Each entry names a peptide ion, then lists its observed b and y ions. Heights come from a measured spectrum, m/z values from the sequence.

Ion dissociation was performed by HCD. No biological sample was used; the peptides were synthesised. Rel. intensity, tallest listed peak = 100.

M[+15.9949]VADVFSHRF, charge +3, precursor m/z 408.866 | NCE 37
	546.2783;100 y4
	693.3467;47 y5
	459.2463;33 y3
	166.0863;16 y1
	322.1874;14 y2
	230.1268;12 y3^2
	273.6428;10 y4^2
	792.4152;10 y6
	247.1111;7 b2
	347.1770;7 y5^2
	433.1751;7 b4
	907.4421;6 y7
	318.1482;3 b3
	530.2557;2 b9^2
	978.4792;2 y8
	489.7432;1 y8^2

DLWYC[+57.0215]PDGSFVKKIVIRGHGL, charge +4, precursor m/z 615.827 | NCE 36
	862.0043;100 y16^2
	575.0053;27 y16^3
	751.4573;26 y7
	864.5414;26 y8
	755.9645;24 y14^2
	652.3889;22 y6
	628.3489;19 y17^3
	229.1183;17 b2
	813.4779;17 y15^2
	942.0197;15 y17^2
	992.6364;15 y9
	415.1976;12 b3
	132.1019;11 y1
	1120.7313;10 y10
	496.8218;7 y9^2
	560.8693;7 y10^2
	504.3121;6 y14^3
	539.3049;6 y5
	683.9377;4 y12^2
	1023.5513;4 y18^2
	189.1234;3 y2
	383.2037;3 y4
	727.4537;3 y13^2
	1219.7997;3 y11
	326.1823;2 y3

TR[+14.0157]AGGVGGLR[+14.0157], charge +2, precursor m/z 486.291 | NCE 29
	700.4100;100 y8
	189.1346;65 y1
	783.4471;59 b9
	670.3631;34 b8
	629.3729;30 y7
	416.2616;13 y4
	435.7670;13 y9^2
	272.1717;9 b2
	556.3202;7 b6
	572.3515;6 y6
	613.3416;6 b7

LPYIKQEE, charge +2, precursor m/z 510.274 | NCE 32
	453.7320;100 y7^2
	809.4039;33 y6
	533.2566;26 y4
	646.3406;26 y5
	906.4567;20 y7
	374.2074;11 b3
	148.0604;10 y1
	211.1441;9 b2
	405.1616;6 y3

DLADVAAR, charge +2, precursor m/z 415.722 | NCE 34
	602.3256;100 y6
	416.2616;81 y4
	531.2885;48 y5
	229.1183;35 b2
	175.1190;25 y1
	317.1932;19 y3
	246.1561;6 y2
	415.1823;2 b4
	585.2878;2 b6

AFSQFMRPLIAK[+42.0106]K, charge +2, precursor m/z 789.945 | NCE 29
	680.8921;100 y11^2
	317.2183;92 y2
	1262.6714;86 b11
	388.2554;76 y3
	1191.6343;68 b10
	1432.7770;54 b12
	868.4134;48 b7
	147.1128;47 y1
	1145.6864;44 y9
	219.1128;33 b2
	711.4763;33 y6
	998.6179;32 y8
	1360.7770;31 y11
	754.4263;27 y12^2
	1078.5503;23 b9
	867.5775;20 y7
	637.3761;19 y10^2
	1273.7449;15 y10
	501.3395;14 y4
	306.1448;10 b3
	581.2719;5 b5
	434.2034;4 b4
	539.7787;4 b9^2
	573.3468;4 y9^2
	596.3208;4 b10^2

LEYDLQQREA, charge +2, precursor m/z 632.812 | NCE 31
	1022.4902;100 y8
	243.1339;69 b2
	859.4268;53 y7
	744.3999;48 y6
	631.3158;43 y5
	503.2572;30 y4
	1151.5327;19 y9
	375.1987;14 y3
	521.2242;9 b4
	511.7487;5 y8^2
	372.7036;3 y6^2
	406.1973;3 b3
	634.3083;2 b5
	1046.5265;1 b8

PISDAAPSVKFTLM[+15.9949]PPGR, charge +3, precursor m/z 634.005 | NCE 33
	845.4351;100 y16^2
	426.2459;83 y4
	673.3685;82 y12^2
	934.4815;71 y8
	211.1441;52 b2
	787.4131;47 y7
	1062.5764;34 y9
	555.2773;28 b6
	413.2031;25 b4
	573.2814;24 y5
	686.3654;24 y6
	1345.7296;20 y12
	901.9771;17 y17^2
	531.7919;16 y9^2
	744.4056;16 y14^2
	298.1761;14 b3
	708.8870;14 y13^2
	484.2402;13 b5
	801.9191;11 y15^2
	624.8421;9 y11^2
	664.3665;8 b13^2
	175.1190;6 y1
	739.3621;6 b8
	1248.6769;6 y11
	329.1932;5 y3
	581.3260;5 y10^2
	652.3301;4 b7
	838.4305;4 b9
	1161.6449;4 y10
	557.3006;2 b11^2
	287.1443;1 y5^2

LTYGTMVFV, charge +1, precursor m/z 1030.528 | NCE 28
	766.3804;100 b7
	667.3120;95 b6
	265.1547;63 y2
	913.4488;29 b8
	215.1390;22 b2
	816.3961;22 y7
	435.2238;17 b4
	364.2231;12 y3
	495.2636;12 y4